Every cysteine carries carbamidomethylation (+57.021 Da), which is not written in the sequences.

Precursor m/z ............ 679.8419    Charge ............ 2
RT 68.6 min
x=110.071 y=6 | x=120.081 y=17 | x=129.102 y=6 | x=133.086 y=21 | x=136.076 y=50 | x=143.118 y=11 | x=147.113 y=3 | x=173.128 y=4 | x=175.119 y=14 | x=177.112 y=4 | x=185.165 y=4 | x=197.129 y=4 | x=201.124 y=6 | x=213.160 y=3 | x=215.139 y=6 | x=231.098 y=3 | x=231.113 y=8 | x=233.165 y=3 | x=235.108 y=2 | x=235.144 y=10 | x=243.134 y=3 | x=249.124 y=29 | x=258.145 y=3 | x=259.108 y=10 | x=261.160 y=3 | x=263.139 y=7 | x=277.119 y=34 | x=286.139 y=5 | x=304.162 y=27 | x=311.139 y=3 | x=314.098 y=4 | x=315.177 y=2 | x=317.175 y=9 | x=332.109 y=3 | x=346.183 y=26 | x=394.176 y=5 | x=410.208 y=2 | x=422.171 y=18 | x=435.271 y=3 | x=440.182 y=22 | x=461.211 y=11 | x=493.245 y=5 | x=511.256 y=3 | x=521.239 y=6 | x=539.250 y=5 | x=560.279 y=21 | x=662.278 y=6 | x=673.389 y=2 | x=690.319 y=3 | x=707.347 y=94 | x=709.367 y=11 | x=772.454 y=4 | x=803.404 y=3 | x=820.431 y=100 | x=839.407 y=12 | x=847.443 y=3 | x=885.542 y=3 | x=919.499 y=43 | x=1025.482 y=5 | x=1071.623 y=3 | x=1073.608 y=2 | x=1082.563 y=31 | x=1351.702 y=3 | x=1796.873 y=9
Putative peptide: EFYVIFVDNGR (confidence 0.99)
Mods: none
Theoretical neutral mass: 1357.6667 Da
Intensity explained: 73%
Bonds covered: 8 of 10
Stretches of unproven order: E1-F2, N9-G10
Annotated peaks: {"120.081": "imm F", "136.076": "imm Y", "175.119": "y1", "185.165": "int VI-28", "213.160": "int VI", "233.165": "int IF-28", "235.144": "int YV-28", "249.124": "a2", "259.108": "b2-18", "261.160": "int IF", "263.139": "int YV", "277.119": "b2", "311.139": "int FY", "346.183": "y3", "410.208": "int FYV", "422.171": "b3-18", "440.182": "b3", "461.211": "y4", "511.256": "a4", "521.239": "b4-18", "539.250": "b4", "560.279": "y5", "690.319": "y6-17", "707.347": "y6", "803.404": "y7-17", "820.431": "y7", "919.499": "y8", "1082.563": "y9"}

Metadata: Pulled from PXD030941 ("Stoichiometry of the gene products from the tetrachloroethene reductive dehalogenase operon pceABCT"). Digested with trypsin. Instrument of acquisition: Orbitrap Exploris 480.